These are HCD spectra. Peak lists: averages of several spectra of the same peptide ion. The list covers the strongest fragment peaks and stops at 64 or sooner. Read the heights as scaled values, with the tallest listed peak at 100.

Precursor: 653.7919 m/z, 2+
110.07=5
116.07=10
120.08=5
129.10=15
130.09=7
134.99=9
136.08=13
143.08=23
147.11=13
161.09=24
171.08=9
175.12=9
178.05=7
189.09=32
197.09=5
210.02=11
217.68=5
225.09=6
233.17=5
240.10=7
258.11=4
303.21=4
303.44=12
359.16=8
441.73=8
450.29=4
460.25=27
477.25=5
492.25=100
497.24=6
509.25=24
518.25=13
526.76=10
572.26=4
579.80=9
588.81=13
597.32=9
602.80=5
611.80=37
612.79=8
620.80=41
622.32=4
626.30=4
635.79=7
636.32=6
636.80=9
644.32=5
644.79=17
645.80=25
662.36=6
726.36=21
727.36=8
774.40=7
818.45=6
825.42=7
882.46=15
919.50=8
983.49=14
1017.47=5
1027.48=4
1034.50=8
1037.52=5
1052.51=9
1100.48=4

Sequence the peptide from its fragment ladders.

A neutral mass of 1305.569 Da follows from the precursor at m/z 653.7919 with charge 2+.

y fragments, read from the C-terminus, starting with one water and one proton (19.018):
y1 147.11: +128.09 = K
y2 303.21: +156.10 = R
y3 450.29: +147.08 = F
y4 597.32: +147.03 = M(+15.99)
y5 726.36: +129.04 = E
y6 825.42: +99.06 = V
y7 882.46: +57.04 = G
y8 983.49: +101.03 = T
MH+ minus the last y ion: 323.09 = a gap that this step does not resolve

So far the sequence reads [323.09]TGVEM[Oxidation]FRK, with masses in place of the unread parts.

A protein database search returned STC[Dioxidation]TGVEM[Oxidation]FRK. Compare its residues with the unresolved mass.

323.09 Da is STC[Dioxidation], whose residues add up to 323.079.
The whole peptide comes to 1305.569 Da, against 1305.569 measured.

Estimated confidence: 99%
Fragment annotation: [(492.25, "y_8++"), (189.09, "b_2+"), (460.25, "y_8-CH4SO++"), (161.09, "a_2+"), (726.36, "y_5+"), (644.79, "prec-H2O++"), (129.10, "y_1-H2O+"), (882.46, "y_7+"), (983.49, "y_8+"), (147.11, "y_1+"), (171.08, "b_2-H2O+"), (597.32, "y_4+"), (919.50, "y_8-CH4SO+"), (441.73, "y_7++"), (727.36, "y_5+ isotope"), (825.42, "y_6+"), (130.09, "y_1-NH3+"), (662.36, "y_5-CH4SO+"), (818.45, "y_7-CH4SO+"), (120.08, "F immonium"), (303.21, "y_2+"), (450.29, "y_3+"), (1100.48, "y_9-H2O+")]